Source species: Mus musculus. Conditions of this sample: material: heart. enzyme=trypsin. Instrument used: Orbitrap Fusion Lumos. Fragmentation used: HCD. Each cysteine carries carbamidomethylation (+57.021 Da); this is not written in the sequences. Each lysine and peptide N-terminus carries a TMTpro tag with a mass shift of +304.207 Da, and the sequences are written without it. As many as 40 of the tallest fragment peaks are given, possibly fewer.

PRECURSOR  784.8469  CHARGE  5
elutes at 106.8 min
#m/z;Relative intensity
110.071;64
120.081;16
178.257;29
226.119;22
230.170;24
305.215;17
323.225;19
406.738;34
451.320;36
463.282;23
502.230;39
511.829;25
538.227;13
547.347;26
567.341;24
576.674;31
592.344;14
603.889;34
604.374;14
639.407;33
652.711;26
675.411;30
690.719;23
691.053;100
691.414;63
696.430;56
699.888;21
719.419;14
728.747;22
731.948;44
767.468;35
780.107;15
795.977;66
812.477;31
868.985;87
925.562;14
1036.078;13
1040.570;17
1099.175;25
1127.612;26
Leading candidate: KVADALANAAGHLDDLPGALSALSDLHAH[+15.9949]K
Estimated probability: 90%
Molecular formula: C154[13C]21H286N42[15N]6O52
Calculated mass: 3919.1737 Da
Precursor mass error: +6.2 ppm
Explained intensity: 75%
Bond coverage: 20 of 29
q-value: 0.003
Order taken from the database: K1-D4, L13-D14, P17-G18, A19-L20, S21-L23, S24-D25
Peak labels:
- y1, 451.320
- y2, 604.374
- y3, 675.411
- y4, 812.477
- y4++, 406.738
- y5, 925.562
- y5++, 463.282
- y7, 1127.612
- y10++, 699.888
- y14++, 868.985
- b4++, 511.829
- b5++, 547.347
- b6++, 603.889
- b7++, 639.407
- b8++, 696.430
- b9++, 731.948
- b10++, 767.468
- b11++, 795.977
- b12+++, 576.674
- b14+++, 652.711
- b15++, 1036.078
- b15+++, 691.053
- b16+++, 728.747
- b18+++, 780.107
- PGA internal, 226.119
- Imm-H, 110.071
- whole tag, 305.215